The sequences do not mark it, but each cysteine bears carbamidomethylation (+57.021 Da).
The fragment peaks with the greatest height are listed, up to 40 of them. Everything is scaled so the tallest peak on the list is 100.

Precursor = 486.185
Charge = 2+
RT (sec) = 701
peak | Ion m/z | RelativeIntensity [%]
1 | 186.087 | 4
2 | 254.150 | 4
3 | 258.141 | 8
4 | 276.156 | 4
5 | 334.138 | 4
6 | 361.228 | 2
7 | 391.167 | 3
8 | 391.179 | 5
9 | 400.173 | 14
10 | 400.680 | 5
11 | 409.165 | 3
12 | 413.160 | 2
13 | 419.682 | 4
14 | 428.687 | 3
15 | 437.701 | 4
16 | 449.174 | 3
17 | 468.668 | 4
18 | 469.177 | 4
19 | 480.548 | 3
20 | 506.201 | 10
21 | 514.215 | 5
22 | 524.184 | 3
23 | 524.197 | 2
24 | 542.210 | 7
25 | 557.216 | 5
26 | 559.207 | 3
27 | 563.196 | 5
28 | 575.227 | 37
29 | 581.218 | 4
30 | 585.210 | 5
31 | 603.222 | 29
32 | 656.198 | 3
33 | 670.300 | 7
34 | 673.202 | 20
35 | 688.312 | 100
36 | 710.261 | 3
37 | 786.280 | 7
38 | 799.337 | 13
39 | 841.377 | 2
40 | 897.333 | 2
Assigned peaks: 276.16: y2 +EK, 391.18: y3 +D, 506.20: y4 +D, 673.20: y5 +S(ph), 786.28: y6 +L, 186.09: b2 +GQ, 258.14: y2-H2O, 575.23: y5-H3PO4, 688.31: y6-H3PO4, 897.33: y7-NH3, 449.17: y7-NH3++, 563.20: b5-H2O
Leading candidate: GQLS(ph)DDEK (confidence 99%)
PTMs: phosphorylation on S4; Matched intensity: 58%; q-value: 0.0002; From protein: Myosin-11 (MYH11, P35749); Protein positions: 5-12; Protein's organism: Homo sapiens; Observed mass: 970.355 Da; Order not shown by the fragments: G1-Q2, E7-K8

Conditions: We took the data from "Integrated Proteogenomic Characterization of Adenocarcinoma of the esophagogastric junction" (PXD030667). The sample was sourced from Homo sapiens. Protease used: trypsin. The instrument used was autoflex.